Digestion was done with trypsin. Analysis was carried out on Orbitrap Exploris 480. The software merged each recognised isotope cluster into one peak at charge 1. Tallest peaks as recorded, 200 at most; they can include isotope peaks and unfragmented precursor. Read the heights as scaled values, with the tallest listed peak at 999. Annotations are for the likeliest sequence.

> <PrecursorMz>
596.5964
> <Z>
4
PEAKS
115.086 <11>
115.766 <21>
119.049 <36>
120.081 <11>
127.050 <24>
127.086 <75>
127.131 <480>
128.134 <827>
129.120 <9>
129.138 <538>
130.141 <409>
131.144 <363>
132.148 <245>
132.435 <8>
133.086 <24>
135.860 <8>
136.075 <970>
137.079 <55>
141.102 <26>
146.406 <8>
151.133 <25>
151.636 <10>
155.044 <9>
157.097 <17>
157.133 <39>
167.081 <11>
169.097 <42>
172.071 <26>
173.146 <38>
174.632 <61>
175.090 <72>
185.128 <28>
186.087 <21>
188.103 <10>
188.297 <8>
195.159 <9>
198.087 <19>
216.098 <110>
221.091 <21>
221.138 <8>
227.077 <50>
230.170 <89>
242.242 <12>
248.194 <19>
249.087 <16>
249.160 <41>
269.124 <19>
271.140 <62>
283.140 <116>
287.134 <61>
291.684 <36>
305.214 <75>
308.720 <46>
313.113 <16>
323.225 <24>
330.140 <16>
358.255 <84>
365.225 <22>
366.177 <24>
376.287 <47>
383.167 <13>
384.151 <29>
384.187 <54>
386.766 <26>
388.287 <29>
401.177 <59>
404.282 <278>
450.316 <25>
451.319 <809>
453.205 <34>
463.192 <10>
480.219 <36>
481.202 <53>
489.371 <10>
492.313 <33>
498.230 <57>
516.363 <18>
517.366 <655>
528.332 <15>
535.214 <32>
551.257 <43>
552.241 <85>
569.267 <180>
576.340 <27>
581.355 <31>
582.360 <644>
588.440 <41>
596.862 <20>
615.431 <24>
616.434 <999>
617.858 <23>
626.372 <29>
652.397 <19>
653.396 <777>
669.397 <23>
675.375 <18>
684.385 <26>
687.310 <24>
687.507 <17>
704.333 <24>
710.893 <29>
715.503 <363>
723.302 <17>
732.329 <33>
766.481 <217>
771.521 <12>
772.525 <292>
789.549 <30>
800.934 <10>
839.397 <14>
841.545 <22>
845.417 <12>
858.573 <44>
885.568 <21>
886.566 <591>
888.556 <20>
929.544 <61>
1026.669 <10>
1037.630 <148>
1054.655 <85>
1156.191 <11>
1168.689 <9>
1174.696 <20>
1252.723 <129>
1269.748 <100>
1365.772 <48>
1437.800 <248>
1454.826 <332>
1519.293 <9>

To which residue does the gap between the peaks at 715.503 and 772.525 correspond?
gap=57.022; residue=glycine (G); residue mass=57.021

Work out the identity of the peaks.
451.32 = y1 | 582.36 = y2 | 291.68 = y2²⁺ | 653.40 = y3 | 766.48 = y4 | 929.54 = y5 | 404.28 = b1 | 517.37 = b2 | 616.43 = b3 | 715.50 = b4 | 772.53 = b5 | 886.57 = b6 | 1054.66 = b8 | 1168.69 = b9 | 1269.75 = b10 | 1454.83 = b12 | 1037.63 = b8-NH3 | 1252.72 = b10-NH3 | 1365.77 = b11-H2O | 1437.80 = b12-NH3 | 376.29 = a1 | 489.37 = a2 | 588.44 = a3 | 687.51 = a4 | 858.57 = a6 | 141.10 = internal PA-CO | 157.10 = internal VG | 157.13 = internal IA-CO | 169.10 = internal PA | 172.07 = internal GN | 185.13 = internal IA | 186.09 = internal AN | 188.10 = internal NT-CO | 198.09 = internal NT-H2O | 216.10 = internal NT | 269.12 = internal GNP | 271.14 = internal VGN | 283.14 = internal NPA | 287.13 = internal ANT | 330.14 = internal NTN | 384.19 = internal PANT | 401.18 = internal ANTN | 498.23 = internal PANTN | 569.27 = internal PANTNA | 136.08 = immonium Y | 305.21 = whole tag | 127.13 = reporter ion | 128.13 = reporter ion | 129.14 = reporter ion | 130.14 = reporter ion | 131.14 = reporter ion | 132.15 = reporter ion | 137.08 = immonium Y M+1

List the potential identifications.
[+304.2071]-VLVVGNPANTNAYIAMK[+304.2071]
Confidence: almost certain

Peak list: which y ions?
y1, y2, y3, y4 and y5.

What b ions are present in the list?
b1, b2, b3, b4, b5, b6, b8, b9, b10 and b12.

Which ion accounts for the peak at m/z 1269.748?
It is b10 at m/z 1269.748: the first 10 residues (VLVVGNPANT), charge 1+.